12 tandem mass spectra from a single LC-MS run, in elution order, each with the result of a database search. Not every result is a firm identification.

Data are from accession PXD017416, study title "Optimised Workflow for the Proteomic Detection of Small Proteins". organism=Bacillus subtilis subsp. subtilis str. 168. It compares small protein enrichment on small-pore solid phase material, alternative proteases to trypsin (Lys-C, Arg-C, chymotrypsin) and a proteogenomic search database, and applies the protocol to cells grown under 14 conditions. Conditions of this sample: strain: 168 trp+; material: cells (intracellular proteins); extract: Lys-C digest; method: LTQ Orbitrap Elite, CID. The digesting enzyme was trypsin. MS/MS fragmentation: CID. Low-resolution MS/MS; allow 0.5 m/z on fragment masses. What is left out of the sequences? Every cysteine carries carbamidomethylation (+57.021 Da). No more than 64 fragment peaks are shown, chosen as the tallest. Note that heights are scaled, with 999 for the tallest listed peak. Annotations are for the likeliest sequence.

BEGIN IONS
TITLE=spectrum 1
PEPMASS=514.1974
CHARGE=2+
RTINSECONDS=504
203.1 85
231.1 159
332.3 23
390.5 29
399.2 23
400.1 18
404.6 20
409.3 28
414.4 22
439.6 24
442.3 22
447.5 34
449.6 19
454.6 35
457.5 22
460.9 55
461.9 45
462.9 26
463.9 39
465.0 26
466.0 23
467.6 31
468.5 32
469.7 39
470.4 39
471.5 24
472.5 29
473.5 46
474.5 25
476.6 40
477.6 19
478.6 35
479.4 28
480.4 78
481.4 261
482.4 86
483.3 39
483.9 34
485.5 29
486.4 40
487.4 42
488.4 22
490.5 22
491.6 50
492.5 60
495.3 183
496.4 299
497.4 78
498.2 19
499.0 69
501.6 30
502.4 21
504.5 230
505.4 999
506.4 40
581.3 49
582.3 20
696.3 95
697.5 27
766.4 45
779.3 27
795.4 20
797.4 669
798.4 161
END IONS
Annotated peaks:
mz,ion
409.3,y3
581.3,y5
696.3,y6
797.4,y7
231.1,b2
332.3,b3
766.4,b7
779.3,y7-H2O
203.1,a2
505.4,p-H2O^2
582.3,y5 13C
697.5,y6 13C
798.4,y7 13C
Proposed sequence: TETDGDM(+15.99)DK (confidence 99%)
Protein match: Elongation factor Ts (tsf, P80700)

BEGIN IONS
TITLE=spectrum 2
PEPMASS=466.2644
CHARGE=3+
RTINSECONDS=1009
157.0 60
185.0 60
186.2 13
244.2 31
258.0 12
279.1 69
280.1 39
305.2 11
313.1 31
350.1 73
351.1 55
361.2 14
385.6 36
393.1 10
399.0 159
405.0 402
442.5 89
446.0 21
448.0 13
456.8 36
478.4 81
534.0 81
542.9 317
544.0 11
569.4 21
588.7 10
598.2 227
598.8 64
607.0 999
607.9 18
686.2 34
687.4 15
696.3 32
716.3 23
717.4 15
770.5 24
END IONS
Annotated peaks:
mz,ion
770.5,y7
385.6,y7^2
478.4,y9^2
542.9,y10^2
607.0,y11^2
405.0,y11^3
185.0,b2
313.1,b3
534.0,y10-H2O^2
399.0,y11-H2O^3
442.5,b4 or y12^3
598.2,y11-H2O^2 or y11-NH3^2
Proposed sequence: ALQEGKPENIVAK (confidence 80%) or something unlisted (confidence 20%)

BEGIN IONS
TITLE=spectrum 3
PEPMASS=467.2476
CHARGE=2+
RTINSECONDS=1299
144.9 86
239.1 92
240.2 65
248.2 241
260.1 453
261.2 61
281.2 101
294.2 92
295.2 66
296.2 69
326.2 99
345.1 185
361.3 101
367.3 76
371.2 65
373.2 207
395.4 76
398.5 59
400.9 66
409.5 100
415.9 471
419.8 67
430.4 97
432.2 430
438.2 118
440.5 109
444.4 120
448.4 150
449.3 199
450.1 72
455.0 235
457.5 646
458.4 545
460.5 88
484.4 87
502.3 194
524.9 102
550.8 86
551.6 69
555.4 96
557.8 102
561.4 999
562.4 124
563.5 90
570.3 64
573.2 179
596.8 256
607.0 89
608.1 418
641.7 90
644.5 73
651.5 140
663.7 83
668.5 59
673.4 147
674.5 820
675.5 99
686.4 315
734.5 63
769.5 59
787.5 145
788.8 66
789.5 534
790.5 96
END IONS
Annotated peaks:
mz,ion
248.2,y2
361.3,y3
432.2,y4
561.4,y5
281.2,y5^2
674.5,y6
789.5,y7
395.4,y7^2
260.1,b3
373.2,b4
502.3,b5
573.2,b6
686.4,b7
787.5,b8
555.4,b6-H2O
668.5,b7-H2O
769.5,b8-H2O
562.4,y5 13C
675.5,y6 13C
790.5,y7 13C
Proposed sequence: SGDLEAITK (confidence 99%)
Protein match: 4-hydroxy-tetrahydrodipicolinate synthase (dapA, Q04796)

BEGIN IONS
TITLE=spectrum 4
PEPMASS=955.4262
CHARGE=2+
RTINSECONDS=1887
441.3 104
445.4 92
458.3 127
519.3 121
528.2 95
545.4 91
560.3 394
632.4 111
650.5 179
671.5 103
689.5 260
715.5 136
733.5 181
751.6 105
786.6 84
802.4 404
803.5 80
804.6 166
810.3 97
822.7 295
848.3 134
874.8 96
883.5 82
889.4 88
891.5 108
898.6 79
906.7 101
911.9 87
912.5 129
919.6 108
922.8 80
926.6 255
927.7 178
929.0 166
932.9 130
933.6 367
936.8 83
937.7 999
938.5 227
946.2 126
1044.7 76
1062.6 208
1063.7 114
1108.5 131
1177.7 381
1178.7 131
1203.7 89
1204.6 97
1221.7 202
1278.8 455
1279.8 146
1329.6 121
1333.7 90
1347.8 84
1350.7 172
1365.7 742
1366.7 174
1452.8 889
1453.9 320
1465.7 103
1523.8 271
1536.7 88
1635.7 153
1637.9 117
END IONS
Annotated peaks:
mz,ion
445.4,y4
560.3,y5
689.5,y6
802.4,y7
933.6,y8
1062.6,y9
1177.7,y10
1278.8,y11
1365.7,y12
1452.8,y13
1523.8,y14
1637.9,y15
883.5,y16^2
458.3,b5
545.4,b6
632.4,b7
733.5,b8
848.3,b9
1108.5,b11
1221.7,b12
1350.7,b13
1465.7,b14
1536.7,b15
1635.7,b16
671.5,y6-H2O
1044.7,y9-H2O
1347.8,y12-H2O
441.3,b5-NH3
528.2,b6-NH3
715.5,b8-H2O
1203.7,b12-H2O
1204.6,b12-NH3
1333.7,b13-NH3
803.5,y7 13C
1063.7,y9 13C
1178.7,y10 13C
1279.8,y11 13C
1366.7,y12 13C
1453.9,y13 13C
Proposed sequence: SGQNASSTDEMLEDAVQK (confidence 99%)
Protein match: Pyruvate kinase (pyk, P80885)

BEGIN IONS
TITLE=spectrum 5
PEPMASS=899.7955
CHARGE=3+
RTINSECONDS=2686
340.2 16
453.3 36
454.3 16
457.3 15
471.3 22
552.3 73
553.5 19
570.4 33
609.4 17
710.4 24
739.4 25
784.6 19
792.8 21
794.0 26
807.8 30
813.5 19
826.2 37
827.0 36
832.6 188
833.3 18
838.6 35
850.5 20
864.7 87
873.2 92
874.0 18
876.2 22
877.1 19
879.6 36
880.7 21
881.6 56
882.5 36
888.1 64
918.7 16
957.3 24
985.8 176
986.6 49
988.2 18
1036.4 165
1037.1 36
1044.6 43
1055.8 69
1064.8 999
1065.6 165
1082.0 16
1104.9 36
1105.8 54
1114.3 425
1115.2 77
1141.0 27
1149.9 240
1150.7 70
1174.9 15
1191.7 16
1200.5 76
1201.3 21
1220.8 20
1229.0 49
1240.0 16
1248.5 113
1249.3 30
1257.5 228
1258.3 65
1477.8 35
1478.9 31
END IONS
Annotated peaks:
mz,ion
1477.8,y13
739.4,y13^2
957.3,y17^2
985.8,y18^2
1036.4,y19^2
1064.8,y20^2
1114.3,y21^2
1149.9,y22^2
1257.5,y25^2
838.6,y25^3
471.3,b6
570.4,b7
826.2,b18^2
832.6,y25-H2O^3
453.3,b6-H2O
552.3,b7-H2O
1248.5,y25-H2O^2 or y25-NH3^2
553.5,b7-H2O 13C
1478.9,y13 13C
Proposed sequence: AIGGTAVGTGINAHPEFGELVSEEITK (confidence 99%)
Protein match: Fumarate hydratase class II (fumC, P07343)

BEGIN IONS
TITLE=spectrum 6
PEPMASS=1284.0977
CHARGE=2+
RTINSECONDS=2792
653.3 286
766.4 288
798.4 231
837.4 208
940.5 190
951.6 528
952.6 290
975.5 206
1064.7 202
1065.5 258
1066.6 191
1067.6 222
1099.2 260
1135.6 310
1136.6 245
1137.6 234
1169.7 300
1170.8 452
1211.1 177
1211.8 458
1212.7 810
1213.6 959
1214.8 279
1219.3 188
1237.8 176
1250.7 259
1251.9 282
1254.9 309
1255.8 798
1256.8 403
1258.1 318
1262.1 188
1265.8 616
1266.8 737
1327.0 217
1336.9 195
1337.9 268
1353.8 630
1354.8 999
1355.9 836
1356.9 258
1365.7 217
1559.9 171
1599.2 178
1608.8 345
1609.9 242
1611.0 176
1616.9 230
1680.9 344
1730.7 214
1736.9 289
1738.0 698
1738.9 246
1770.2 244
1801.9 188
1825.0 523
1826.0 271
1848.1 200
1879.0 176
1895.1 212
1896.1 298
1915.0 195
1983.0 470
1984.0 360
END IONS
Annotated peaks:
mz,ion
653.3,y5
766.4,y6
837.4,y7
951.6,y8
1064.7,y9
1135.6,y10
1250.7,y11
1365.7,y12
1680.9,y15
1738.0,y16
1825.0,y17
1896.1,y18
1983.0,y19
1099.2,y21^2
1255.8,y24^2
1616.9,b17
1801.9,b19
1915.0,b20
1879.0,y18-NH3
940.5,b11-H2O
952.6,y8 13C
1136.6,y10 13C
1738.9,y16 13C
1826.0,y17 13C
1984.0,y19 13C
Proposed sequence: GAEITISASGADEN(+0.98)DALNALEETM(+15.99)K (confidence 85%) or something unlisted (confidence 15%)
Protein match: Phosphocarrier protein HPr (ptsH, P08877)

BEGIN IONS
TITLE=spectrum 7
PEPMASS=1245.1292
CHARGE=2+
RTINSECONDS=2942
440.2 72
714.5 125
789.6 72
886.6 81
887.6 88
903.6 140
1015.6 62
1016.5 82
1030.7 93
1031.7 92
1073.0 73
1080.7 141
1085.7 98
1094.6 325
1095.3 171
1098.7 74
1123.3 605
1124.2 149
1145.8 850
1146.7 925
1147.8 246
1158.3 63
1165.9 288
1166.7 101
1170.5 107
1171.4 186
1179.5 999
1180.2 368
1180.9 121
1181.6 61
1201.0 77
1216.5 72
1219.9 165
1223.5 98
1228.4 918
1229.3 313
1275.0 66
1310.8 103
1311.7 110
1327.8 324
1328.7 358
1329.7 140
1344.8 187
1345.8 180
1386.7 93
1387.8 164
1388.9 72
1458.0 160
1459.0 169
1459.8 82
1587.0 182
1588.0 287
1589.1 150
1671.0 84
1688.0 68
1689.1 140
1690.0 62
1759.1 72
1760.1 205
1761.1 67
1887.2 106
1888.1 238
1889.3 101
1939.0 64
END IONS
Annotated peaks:
mz,ion
440.2,y4
903.6,y8
1344.8,y12
1459.8,y13
1030.7,b8
1145.8,b9
1458.0,b12
1587.0,b13
1688.0,b14
1759.1,b15
1887.2,b16
1179.5,b20^2
714.5,y6-NH3
886.6,y8-NH3
1015.6,y9-NH3
1327.8,y12-NH3
1671.0,b14-NH3
1345.8,y12 13C
1459.0,b12 13C
Proposed sequence: YNQLLRIEDQLAETAQYHGIN (confidence 99%)
Protein match: Enolase (eno, P37869)

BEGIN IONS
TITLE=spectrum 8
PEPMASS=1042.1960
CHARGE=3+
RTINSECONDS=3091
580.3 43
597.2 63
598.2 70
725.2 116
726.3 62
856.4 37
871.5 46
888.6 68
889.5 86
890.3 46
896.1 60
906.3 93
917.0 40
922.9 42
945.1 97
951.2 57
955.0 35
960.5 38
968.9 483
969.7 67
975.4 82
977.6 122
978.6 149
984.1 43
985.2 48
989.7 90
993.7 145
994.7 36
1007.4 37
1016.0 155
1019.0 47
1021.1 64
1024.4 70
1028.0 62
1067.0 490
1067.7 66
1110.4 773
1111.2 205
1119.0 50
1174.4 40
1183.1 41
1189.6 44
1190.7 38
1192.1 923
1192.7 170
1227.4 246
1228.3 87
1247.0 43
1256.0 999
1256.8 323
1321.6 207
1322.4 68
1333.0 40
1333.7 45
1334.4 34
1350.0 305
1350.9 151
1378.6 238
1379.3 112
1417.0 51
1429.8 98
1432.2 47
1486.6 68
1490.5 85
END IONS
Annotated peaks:
mz,ion
968.9,y17^2
1067.0,y19^2
1110.4,y20^2
1192.1,y21^2
1227.4,y22^2
1256.0,y23^2
1321.6,y24^2
1350.0,y25^2
1378.6,y26^2
906.3,b10
1189.6,b13
1333.0,b26^2
993.7,b29^3
597.2,b7-H2O
598.2,b7-NH3
725.2,b9-H2O
975.4,b11-H2O
978.6,b20-H2O^2
889.5,b26^3 or b10-NH3
1190.7,b13 13C
Proposed sequence: GPNTGGMGAYSPVPQISEETVRHAVETIVK (confidence 90%)
Protein match: Phosphoribosylamine--glycine ligase (purD, P12039)

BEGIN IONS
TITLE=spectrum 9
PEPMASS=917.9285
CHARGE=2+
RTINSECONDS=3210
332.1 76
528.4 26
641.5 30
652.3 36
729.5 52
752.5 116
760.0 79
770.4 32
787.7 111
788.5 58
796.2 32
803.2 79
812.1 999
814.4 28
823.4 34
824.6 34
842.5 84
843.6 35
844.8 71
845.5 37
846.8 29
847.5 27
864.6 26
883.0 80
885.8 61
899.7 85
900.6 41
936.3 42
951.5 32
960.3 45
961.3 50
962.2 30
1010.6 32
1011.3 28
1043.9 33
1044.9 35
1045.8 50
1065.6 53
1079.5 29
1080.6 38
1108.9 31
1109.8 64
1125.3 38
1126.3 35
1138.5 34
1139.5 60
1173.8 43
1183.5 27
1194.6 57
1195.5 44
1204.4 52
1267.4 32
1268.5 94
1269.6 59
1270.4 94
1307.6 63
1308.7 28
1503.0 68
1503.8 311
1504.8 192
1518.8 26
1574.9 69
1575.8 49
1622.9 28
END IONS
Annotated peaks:
mz,ion
823.4,y7
1065.6,y9
1194.6,y10
1307.6,y11
1503.8,y13
1574.9,y14
332.1,b3
528.4,b5
641.5,b6
899.7,b8
752.5,b7-H2O
1109.8,b10-H2O
900.6,b8 13C
1195.5,y10 13C
1308.7,y11 13C
1504.8,y13 13C
1575.8,y14 13C
Proposed sequence: M(+15.99)IAPVLEELDQ(+0.98)EMGDK (confidence 90%)
Protein match: Thioredoxin (trxA, P14949)

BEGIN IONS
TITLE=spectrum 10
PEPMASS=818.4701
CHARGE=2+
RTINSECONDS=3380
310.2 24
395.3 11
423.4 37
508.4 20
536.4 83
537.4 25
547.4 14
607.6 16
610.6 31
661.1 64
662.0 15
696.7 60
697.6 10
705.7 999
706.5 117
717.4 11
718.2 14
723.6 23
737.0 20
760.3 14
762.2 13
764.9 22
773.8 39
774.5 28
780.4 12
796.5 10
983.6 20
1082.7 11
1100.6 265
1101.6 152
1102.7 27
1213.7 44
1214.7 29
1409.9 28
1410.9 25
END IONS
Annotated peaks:
mz,ion
547.4,y5
1100.6,y10
1213.7,y11
1409.9,y13
705.7,y13^2
423.4,b4
536.4,b5
723.6,b13^2
1082.7,y10-H2O
508.4,a5
537.4,b5 13C
1101.6,y10 13C
1214.7,y11 13C
1410.9,y13 13C
Proposed sequence: ILPVLPDDLIERATA (confidence 99%)
Protein match: NADH dehydrogenase-like protein YjlD (yjlD, P80861)

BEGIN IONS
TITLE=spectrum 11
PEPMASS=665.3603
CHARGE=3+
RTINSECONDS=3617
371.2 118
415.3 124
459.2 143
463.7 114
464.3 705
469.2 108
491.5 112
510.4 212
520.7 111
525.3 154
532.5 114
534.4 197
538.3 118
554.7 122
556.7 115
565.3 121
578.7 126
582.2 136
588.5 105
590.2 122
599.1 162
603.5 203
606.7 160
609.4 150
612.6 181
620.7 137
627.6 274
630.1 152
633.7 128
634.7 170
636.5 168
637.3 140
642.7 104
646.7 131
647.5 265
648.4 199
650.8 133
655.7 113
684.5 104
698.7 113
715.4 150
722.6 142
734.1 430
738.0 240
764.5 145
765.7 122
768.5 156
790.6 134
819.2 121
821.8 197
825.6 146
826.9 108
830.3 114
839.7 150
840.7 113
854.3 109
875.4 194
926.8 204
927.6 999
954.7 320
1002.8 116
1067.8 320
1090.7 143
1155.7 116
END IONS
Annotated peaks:
mz,ion
588.5,y5
927.6,y8
464.3,y8^2
1155.7,y10
578.7,y10^2
734.1,y13^2
627.6,b6
839.7,b8
954.7,b9
1067.8,b10
534.4,b10^2
647.5,b12^2
825.6,b15^2
510.4,b5-H2O
722.6,b7-H2O
684.5,y12^2 or y6-NH3
Proposed sequence: ELADVVLVDIPQ(+0.98)LENPTK (confidence 95%)
Protein match: Malate dehydrogenase (mdh, P49814)

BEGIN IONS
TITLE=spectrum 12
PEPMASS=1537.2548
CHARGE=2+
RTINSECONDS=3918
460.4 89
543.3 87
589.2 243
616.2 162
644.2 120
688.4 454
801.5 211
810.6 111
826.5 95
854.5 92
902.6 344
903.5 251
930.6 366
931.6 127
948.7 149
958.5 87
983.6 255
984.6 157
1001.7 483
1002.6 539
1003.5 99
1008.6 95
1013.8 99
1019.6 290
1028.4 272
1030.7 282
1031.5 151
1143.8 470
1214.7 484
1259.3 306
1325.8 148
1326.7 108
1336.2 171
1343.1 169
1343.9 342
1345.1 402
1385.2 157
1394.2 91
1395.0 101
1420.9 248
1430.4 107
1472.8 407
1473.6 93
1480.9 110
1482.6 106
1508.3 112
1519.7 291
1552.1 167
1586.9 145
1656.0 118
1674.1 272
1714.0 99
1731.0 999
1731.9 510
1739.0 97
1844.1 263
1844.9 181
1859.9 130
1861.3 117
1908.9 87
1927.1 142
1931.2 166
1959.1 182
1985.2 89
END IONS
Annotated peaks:
mz,ion
460.4,y4
589.2,y5
688.4,y6
902.6,y8
1030.7,y9
1143.8,y10
1214.7,y11
1343.9,y12
1472.8,y13
1586.9,y14
1674.1,y15
1731.0,y16
1844.1,y17
1028.4,y19^2
1345.1,y26^2
1394.2,y27^2
948.7,b10
1019.6,b11
1859.9,b19
1931.2,b20
1656.0,y15-H2O
930.6,b10-H2O
1001.7,b11-H2O
1002.6,b11-NH3
801.5,y7 or b9
1325.8,b14-H2O or y12-H2O
1714.0,y16-NH3 or b18-NH3
903.5,y8 13C
1003.5,b11-NH3 13C
1031.5,y9 13C
1473.6,y13 13C
1731.9,y16 13C
Proposed sequence: NTAVGDEGGFAPNLGSNEEALQTIVEAIEK (confidence 99%)
Protein match: Enolase (eno, P37869)